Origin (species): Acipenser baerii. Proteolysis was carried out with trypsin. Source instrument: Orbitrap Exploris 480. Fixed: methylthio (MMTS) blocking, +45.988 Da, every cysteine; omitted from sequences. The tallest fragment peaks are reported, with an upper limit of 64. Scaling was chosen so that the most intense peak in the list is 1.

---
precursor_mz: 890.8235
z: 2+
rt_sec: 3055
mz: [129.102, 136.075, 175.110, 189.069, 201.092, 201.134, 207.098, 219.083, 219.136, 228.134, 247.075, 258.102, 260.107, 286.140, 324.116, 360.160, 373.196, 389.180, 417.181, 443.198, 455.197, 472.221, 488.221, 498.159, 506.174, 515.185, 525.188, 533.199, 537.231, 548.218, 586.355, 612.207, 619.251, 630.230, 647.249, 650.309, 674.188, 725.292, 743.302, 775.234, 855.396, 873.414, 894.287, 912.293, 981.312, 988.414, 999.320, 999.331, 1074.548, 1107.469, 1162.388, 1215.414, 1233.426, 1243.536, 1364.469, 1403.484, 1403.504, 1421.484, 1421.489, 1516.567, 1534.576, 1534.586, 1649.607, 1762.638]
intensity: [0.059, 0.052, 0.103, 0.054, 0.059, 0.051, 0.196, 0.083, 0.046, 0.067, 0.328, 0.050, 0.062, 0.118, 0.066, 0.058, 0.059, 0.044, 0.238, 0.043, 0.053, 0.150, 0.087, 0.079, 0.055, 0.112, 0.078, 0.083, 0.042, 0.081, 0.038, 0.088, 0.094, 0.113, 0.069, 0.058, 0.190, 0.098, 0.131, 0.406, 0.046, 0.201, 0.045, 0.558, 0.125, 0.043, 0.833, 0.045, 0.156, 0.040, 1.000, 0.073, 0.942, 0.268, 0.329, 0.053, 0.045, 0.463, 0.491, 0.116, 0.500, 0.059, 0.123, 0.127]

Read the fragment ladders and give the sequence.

The precursor's neutral mass is 1779.632 Da, given m/z 890.8235 and charge 2+.

Starting from water plus a proton (19.018), the y series reads from the C-terminus:
y2 324.116: +305.098 = a mass that would fit C(+45.99) + R
y4 525.188: +201.072 = a mass that would fit N + S
y5 674.188: +149.000 = C(+45.99)
y6 775.234: +101.046 = T
y7 912.293: +137.059 = H
y8 999.331: +87.038 = S
y9 1162.388: +163.057 = Y
y10 1233.426: +71.038 = A
y11 1364.469: +131.043 = M
y12 1421.489: +57.020 = G
y13 1534.576: +113.087 = L/I
y14 1649.607: +115.031 = D
Taking the last y ion from MH+ leaves 131.03 = M

Start at 1.007 (a proton) and follow the b series from the N-terminus:
b2 247.075: +246.068 = a mass that would fit C(+45.99) + P, or D + M
b3 360.160: +113.085 = L/I
b4 417.181: +57.021 = G
b5 548.218: +131.037 = M
b6 619.251: +71.033 = A
b? 1107.469: +488.218 = a stretch of undetermined residues

Putting the steps together: MDLGMAYSHTC{201.072}{305.098}. This is not a full sequence. Each L may be isoleucine.

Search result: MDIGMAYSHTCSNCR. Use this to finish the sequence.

Gap 201.072 -> SN (201.075)
Gap 305.098 -> C[Methylthio]R (305.098)
Calculated mass 1779.633 Da; observed 1779.632 Da.

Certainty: 99%
Annotation: 1162.39 -> y9, 1233.43 -> y10, 912.29 -> y7, 1534.58 -> y13, 1421.49 -> y12, 775.23 -> y6, 1364.47 -> y11, 247.08 -> b2, 417.18 -> b4, 674.19 -> y5, 981.31 -> y8-H2O, 1649.61 -> y14, 286.14 -> internal-DIG, 1516.57 -> y13-H2O, 619.25 -> b6, 219.08 -> a2, 548.22 -> b5, 525.19 -> y4, 1215.41 -> y10-H2O, 324.12 -> y2, 260.11 -> internal-GMA, 360.16 -> b3, 189.07 -> internal-GM, 1403.48 -> y12-H2O, 136.08 -> immonium Y, 999.33 -> y8, 894.29 -> y7-H2O, 988.41 -> b9-H2O, 1107.47 -> b10